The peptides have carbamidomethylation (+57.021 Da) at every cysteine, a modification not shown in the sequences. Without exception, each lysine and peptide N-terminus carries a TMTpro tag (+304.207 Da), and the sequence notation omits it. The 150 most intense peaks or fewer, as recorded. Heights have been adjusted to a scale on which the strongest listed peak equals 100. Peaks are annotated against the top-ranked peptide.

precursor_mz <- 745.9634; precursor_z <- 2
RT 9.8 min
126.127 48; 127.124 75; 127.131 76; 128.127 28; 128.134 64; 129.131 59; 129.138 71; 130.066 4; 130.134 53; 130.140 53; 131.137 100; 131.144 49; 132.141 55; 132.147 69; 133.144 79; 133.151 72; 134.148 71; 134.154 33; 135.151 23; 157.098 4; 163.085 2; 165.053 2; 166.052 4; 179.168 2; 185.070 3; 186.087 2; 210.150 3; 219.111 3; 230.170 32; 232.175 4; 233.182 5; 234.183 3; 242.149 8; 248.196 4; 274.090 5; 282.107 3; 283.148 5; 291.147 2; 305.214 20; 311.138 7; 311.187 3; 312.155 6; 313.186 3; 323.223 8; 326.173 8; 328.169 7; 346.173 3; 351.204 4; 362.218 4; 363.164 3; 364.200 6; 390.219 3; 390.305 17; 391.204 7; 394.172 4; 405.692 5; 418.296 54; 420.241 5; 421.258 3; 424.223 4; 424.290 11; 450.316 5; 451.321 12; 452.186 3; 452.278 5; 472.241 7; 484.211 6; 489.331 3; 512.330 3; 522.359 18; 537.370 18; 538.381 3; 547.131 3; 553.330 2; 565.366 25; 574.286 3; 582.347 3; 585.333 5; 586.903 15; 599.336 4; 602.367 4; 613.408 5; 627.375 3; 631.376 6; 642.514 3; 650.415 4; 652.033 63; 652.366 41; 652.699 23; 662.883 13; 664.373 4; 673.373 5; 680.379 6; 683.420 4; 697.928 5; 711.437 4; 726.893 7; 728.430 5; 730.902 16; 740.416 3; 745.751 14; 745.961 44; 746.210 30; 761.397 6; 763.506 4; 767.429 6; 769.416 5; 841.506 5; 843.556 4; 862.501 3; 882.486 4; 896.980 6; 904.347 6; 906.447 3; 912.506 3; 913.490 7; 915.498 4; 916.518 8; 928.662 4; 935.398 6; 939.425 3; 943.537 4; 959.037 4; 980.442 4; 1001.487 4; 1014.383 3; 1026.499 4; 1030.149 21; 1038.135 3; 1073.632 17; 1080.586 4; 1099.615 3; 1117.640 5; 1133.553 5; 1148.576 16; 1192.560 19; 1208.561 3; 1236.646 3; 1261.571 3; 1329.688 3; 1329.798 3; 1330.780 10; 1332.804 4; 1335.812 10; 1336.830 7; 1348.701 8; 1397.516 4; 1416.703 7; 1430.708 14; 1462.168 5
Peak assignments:
reporter: 131.137
reporter: 133.144
reporter: 127.131
reporter: 127.124
reporter: 133.151
reporter: 129.138
reporter: 134.148
reporter: 132.147
reporter: 128.134
reporter: 129.131
reporter: 132.141
b1+: 418.296
reporter: 130.140
reporter: 130.134
reporter: 131.144
reporter: 126.127
parent++: 745.961
reporter: 134.154
reporter: 128.127
b2+: 565.366
reporter: 135.151
tag ion: 305.214
a2+: 537.370
y2+: 522.359
y6+: 1073.632
a1+: 390.305
y1+: 451.321
b4+: 841.506
b3+: 728.430
y3+: 650.415
y4+: 763.506
FYL internal: 424.223
LQA internal: 313.186
Assignment: IFYLQAK, 99%
PTMs: only the fixed ones | Theoretical neutral mass: 1489.9154 Da | Explained intensity: 63%

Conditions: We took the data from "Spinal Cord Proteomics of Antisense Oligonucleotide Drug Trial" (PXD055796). organism=Homo sapiens. The sample: run type: fraction series; material: spinal cord tissue; extract: high-pH reversed-phase peptide fraction; fraction: 49. Enzymatic digestion was performed using trypsin. Instrument: Orbitrap Astral (fragmentation by HCD).